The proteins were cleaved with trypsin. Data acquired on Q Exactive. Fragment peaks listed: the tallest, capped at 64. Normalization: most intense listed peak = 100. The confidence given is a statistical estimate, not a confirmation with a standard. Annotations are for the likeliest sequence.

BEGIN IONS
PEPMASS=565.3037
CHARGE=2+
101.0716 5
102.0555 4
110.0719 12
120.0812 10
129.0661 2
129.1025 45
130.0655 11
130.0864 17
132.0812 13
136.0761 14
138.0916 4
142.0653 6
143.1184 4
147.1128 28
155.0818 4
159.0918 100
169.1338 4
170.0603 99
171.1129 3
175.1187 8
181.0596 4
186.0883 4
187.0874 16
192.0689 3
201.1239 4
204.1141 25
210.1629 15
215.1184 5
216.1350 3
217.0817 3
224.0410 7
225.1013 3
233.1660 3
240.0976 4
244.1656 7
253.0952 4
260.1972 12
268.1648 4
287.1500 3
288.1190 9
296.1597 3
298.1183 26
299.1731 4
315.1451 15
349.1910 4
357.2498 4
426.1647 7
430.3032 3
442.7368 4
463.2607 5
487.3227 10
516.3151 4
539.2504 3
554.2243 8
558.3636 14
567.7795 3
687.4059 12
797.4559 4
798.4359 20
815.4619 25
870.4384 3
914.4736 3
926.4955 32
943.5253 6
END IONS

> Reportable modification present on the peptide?
No reportable modification.

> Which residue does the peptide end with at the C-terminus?
The residue is lysine (K).

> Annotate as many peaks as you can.
y1 (147.1128), y2 (260.1972), y4 (430.3032), y5 (487.3227), y5++ (244.1656), y6 (558.3636), y7 (687.4059), y8 (815.4619), y9 (943.5253), b2 (315.1451), y1-H2O (129.1025), y1-NH3 (130.0864), y8-H2O (797.4559), y8-NH3 (798.4359), y9-NH3 (926.4955), y9-H2O++ (463.2607), b2-NH3 (298.1183), a2 (287.1500), internal AG (129.0661), internal GL-CO (143.1184), internal GL (171.1129), internal AGG (186.0883), internal AGGL (299.1731), Imm-Q (101.0716), Imm-E (102.0555), Imm-W (159.0918)

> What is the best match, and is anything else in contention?
  WQQEAGGLIK (99%)

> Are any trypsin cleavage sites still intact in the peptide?
No missed sites.